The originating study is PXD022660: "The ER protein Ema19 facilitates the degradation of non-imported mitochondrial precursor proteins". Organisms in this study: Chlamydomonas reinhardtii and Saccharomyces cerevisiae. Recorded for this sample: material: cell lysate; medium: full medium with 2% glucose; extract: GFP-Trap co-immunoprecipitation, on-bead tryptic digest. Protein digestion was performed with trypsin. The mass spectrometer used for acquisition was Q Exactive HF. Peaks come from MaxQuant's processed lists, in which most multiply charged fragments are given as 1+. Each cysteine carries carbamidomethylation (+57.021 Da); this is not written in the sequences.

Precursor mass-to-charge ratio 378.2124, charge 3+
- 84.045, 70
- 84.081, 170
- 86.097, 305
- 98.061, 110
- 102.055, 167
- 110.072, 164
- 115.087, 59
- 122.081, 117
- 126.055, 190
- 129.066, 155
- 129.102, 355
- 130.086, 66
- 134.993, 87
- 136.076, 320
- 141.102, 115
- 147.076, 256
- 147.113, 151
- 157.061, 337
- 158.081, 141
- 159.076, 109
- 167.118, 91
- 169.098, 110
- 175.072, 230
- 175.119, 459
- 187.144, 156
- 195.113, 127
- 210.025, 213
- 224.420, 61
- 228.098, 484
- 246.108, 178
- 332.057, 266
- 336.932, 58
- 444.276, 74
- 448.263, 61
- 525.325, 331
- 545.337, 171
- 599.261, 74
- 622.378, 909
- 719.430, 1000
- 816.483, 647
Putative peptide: SSAAPPPPPRR
Confidence in the match: 0.99
Chemical formula: C49H81N17O14 | Theoretical neutral mass: 1131.6149 Da | Share of listed intensity explained: 60% | Backbone bonds with an ion: 7 of 10 | Measured neutral mass: 1131.615 Da | Residues whose order the peaks leave open: P8-R10
Marked peaks: 175.119 y1 | 525.325 y4 | 622.378 y5 | 719.430 y6 | 816.483 y7 | 175.072 b2 | 246.108 b3 | 157.061 b2-H2O | 228.098 b3-H2O | 147.076 a2 | 141.102 int AP-CO | 159.076 int SA | 167.118 int PP-CO | 169.098 int AP | 195.113 int PP | 448.263 int PPPR